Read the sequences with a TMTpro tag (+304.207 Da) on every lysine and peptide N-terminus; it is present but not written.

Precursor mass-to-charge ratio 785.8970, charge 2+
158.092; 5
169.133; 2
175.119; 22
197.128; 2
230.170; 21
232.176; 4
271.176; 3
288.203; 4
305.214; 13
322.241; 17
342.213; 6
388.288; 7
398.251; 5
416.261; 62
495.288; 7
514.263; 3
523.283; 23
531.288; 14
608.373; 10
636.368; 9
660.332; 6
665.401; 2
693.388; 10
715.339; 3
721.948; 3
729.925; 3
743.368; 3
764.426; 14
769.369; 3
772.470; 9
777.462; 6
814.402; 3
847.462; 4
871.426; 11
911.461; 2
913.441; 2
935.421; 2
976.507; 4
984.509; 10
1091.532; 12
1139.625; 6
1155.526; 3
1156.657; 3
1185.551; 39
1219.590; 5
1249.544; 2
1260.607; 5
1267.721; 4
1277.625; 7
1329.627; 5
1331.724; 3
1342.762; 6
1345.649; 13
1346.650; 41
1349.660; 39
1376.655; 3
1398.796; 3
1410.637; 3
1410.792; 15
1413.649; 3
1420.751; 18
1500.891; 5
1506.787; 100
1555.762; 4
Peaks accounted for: y3 (416.261), b1 (523.283), y1 (175.119), y4 (531.288), b4 (764.426), whole tag (305.214), b7-CH4SO (1091.532), y8-CH4SO (871.426), a2 (608.373), y9-CH4SO (984.509), b3 (693.388), b2 (636.368), a1 (495.288), y5 (660.332), y3-H2O (398.251), y1-NH3 (158.092), b8-CH4SO (1219.590), b6-CH4SO (976.507), b5-CH4SO (847.462), y2 (288.203), b7 (1155.526), y6-CH4SO (743.368), y2-NH3 (271.176), y7-CH4SO (814.402), y4-NH3 (514.263), y8 (935.421), b5 (911.461)
Interpretation: W[Dioxidation]IGAM[Oxidation]EDQLR, fairly confident, 90%
Chemical formula: C61[13C]7H108N16[15N]2O22S
Precursor error: +0.8 ppm
Intensity explained: 39%
Bond coverage: 9 of 9
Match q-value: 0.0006
From protein: Spectrin beta chain, erythrocytic (Sptb, P15508)
Position in protein: 1386-1395
Observed mass: 1569.779 Da
Stretches of unproven order: none

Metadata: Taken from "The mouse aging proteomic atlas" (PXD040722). The sample derives from Mus musculus. The sample: strain: C57BL/6J; genotype: wild type; mixed in run: ages 6, 15, 24 and 30 months. Peptides were produced with trypsin as the protease. The spectra were recorded on Orbitrap Fusion Lumos.